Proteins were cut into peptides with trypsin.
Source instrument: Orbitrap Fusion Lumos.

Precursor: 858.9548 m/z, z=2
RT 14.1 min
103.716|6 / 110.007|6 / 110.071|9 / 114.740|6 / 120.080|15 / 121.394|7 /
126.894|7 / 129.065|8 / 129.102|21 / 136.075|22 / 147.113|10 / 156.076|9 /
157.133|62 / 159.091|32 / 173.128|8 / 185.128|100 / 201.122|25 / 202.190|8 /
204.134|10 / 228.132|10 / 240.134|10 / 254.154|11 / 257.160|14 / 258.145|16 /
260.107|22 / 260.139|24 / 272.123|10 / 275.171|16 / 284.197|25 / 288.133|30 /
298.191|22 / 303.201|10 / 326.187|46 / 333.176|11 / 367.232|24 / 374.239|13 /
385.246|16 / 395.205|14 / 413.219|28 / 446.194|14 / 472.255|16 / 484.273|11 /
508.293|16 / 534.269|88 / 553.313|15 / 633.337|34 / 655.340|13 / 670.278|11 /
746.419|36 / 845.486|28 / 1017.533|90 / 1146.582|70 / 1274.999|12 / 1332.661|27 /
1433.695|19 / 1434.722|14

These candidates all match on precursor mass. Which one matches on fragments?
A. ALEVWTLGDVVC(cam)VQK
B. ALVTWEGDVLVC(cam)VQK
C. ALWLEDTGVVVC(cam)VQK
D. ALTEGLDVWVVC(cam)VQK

B = ALVTWEGDVLVC(cam)VQK.

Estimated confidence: confident, 99%
Assigned peaks:
| m/z | ion |
|---|---|
| 147.113 | y1 |
| 275.171 | y2 |
| 374.239 | y3 |
| 534.269 | y4 |
| 633.337 | y5 |
| 746.419 | y6 |
| 845.486 | y7 |
| 1017.533 | y9 |
| 1146.582 | y10 |
| 1332.661 | y11 |
| 1433.695 | y12 |
| 185.128 | b2 |
| 284.197 | b3 |
| 385.246 | b4 |
| 129.102 | y1-H2O |
| 257.160 | y2-H2O |
| 258.145 | y2-NH3 |
| 367.232 | b4-H2O |
| 553.313 | b5-H2O |
| 157.133 | a2 |
| 173.128 | int(VT-CO) |
| 201.122 | int(VT) |
| 228.132 | int(VQ) |
| 260.107 | int(VC(cam)) |
| 260.139 | int(TW-CO) |
| 272.123 | int(GDV) |
| 288.133 | int(TW) |
| 472.255 | int(VLVC(cam)) |
| 159.091 | immonium W |